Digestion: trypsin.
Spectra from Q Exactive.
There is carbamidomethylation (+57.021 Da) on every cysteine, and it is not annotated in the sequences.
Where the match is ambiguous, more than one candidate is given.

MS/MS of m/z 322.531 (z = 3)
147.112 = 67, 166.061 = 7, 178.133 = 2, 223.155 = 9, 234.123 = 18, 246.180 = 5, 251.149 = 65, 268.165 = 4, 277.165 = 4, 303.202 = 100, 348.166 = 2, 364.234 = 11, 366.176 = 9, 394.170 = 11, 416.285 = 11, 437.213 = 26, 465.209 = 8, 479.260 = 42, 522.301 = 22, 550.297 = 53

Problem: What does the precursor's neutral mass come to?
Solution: 964.571 Da. Working: subtract the proton mass 1.00728 from the m/z, then multiply by 3.

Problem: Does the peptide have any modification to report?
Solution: None to report.

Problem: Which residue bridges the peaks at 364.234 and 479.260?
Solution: The peaks are 115.026 apart, matching aspartate (D) with residue mass 115.027.

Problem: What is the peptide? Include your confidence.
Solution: LHLDALGVK (99%)

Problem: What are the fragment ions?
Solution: y1+ +K (147.112), y2+ +V (246.180), y3+ +G (303.202), y4+ +L (416.285), b2+ +LH (251.149), b3+ +L (364.234), b4+ +D (479.260), b5+ +A (550.297), a2+ (223.155), a5+ (522.301), internal HLD (366.176), internal HLDA (437.213)

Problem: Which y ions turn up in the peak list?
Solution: y1, y2, y3 and y4.

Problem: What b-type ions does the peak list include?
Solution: b2, b3, b4 and b5.